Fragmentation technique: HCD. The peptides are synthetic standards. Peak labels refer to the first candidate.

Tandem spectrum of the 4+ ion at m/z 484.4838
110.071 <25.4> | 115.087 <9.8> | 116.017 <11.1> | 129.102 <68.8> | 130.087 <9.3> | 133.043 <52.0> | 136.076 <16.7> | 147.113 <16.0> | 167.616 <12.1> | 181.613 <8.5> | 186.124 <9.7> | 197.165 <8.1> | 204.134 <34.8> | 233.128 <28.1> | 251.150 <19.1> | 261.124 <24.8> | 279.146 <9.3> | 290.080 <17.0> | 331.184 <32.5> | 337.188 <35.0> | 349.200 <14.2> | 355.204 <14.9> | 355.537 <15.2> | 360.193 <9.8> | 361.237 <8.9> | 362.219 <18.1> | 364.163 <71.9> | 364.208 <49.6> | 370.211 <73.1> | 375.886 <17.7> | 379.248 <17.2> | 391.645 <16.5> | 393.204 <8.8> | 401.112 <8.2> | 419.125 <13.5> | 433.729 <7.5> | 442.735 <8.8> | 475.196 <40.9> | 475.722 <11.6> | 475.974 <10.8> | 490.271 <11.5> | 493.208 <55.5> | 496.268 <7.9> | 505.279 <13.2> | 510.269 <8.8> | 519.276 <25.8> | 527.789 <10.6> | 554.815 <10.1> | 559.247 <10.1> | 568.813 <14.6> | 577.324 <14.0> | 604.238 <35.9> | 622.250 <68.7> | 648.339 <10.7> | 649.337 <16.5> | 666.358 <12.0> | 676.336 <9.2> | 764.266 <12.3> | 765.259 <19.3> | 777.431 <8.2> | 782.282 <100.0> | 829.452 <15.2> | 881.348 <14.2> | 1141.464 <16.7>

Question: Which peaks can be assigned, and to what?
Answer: 110.071 [Imm-H] | 129.102 [y1-H2O] | 130.087 [y1-NH3] | 133.043 [Imm-C(cam)] | 136.076 [Imm-Y] | 147.113 [y1] | 181.613 [b3-NH3^2] | 186.124 [y2-H2O] | 204.134 [y2] | 233.128 [int(PY-CO)] | 251.150 [int(IH)] | 261.124 [int(PY)] | 290.080 [int(C[Carbamidomethyl]E)] | 360.193 [int(PYV)] | 361.237 [b3-H2O] | 362.219 [b3-NH3] | 364.163 [y3] | 379.248 [b3] | 391.645 [y6^2] | 401.112 [int(C[Carbamidomethyl]EE-H2O)] | 419.125 [int(C[Carbamidomethyl]EE)] | 475.196 [y4-H2O] | 493.208 [y4] | 519.276 [b9-NH3^2] | 527.789 [b9^2] | 568.813 [b10-NH3^2] | 577.324 [b10^2] | 604.238 [y5-H2O] | 622.250 [y5] | 649.337 [b6-NH3] | 666.358 [b6] | 764.266 [y6-H2O] | 765.259 [y6-NH3] | 777.431 [b7-NH3] | 782.282 [y6] | 881.348 [y7] | 1141.464 [y9]

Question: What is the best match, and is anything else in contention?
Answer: KIHTGEKPYVC[Carbamidomethyl]EEC[Carbamidomethyl]GK
Confidence: almost certain, 99%

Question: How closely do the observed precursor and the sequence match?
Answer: Compared with the calculated m/z (484.4829), the error amounts to +1.8 ppm.

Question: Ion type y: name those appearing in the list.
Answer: y1, y2, y3, y4, y5, y6, y7 and y9.

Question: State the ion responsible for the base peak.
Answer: The ion at m/z 782.282 is y6, corresponding to the last 6 residues (CEECGK), charge 1+.

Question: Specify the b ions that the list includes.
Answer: b3, b6, b9 and b10.